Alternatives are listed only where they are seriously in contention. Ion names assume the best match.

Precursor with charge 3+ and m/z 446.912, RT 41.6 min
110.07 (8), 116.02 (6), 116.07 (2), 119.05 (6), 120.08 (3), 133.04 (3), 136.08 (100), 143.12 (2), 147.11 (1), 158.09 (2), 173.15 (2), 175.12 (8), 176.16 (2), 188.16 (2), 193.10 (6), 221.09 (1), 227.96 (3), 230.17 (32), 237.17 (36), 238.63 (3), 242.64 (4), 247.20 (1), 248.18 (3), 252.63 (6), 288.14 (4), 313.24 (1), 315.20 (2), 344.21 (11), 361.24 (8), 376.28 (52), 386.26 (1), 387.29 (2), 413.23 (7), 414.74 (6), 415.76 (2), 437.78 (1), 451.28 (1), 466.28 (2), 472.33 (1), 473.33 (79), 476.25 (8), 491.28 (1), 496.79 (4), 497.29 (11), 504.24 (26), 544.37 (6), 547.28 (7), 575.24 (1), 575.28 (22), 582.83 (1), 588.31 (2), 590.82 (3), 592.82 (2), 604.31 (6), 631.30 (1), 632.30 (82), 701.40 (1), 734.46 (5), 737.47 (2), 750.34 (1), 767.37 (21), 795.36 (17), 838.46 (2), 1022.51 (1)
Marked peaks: 376.28 y1 | 473.33 y2 | 237.17 y2 2+ | 544.37 y3 | 344.21 b1 | 504.24 b2 | 575.28 b3 | 632.30 b4 | 795.36 b5 | 476.25 a2 | 547.28 a3 | 604.31 a4 | 767.37 a5 | 193.10 internal GY-CO | 221.09 internal GY | 133.04 immonium C(cam) | 136.08 immonium Y | 230.17 whole tag
Leading candidate: (+229.16)-NC(+57.02)AGYAPK(+229.16)
Chance of being right: 0.99
Also possible: none
Mods: a TMT 6/10/11-plex tag on the N-terminus, carbamidomethylation on C2 and a TMT 6/10/11-plex tag on K8 | Bond coverage: 7 of 7 | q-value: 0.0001 | Taxon: Drosophila melanogaster | Observed mass: 1337.714 Da | Stretches of unproven order: none

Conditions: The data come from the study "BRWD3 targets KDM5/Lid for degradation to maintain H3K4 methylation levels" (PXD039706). Sample source (organism): Drosophila melanogaster. Sample details: material: embryos; time: 18-24 h after egg laying; extract: anti-HA immunoprecipitation; mixed conditions: BRWD3-HA IP and Oregon-R control IP, 3 replicates each. Proteins were digested with trypsin. These are HCD spectra acquired on Orbitrap Fusion.